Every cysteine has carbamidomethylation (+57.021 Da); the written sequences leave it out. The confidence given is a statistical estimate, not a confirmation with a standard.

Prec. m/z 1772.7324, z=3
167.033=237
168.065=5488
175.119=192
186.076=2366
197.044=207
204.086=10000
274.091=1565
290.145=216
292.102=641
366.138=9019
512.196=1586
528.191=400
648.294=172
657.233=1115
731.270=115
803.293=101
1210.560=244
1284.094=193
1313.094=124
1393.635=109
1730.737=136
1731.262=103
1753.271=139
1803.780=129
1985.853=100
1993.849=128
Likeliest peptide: no reliable match

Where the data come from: The protease here was trypsin. Acquired with HCD fragmentation.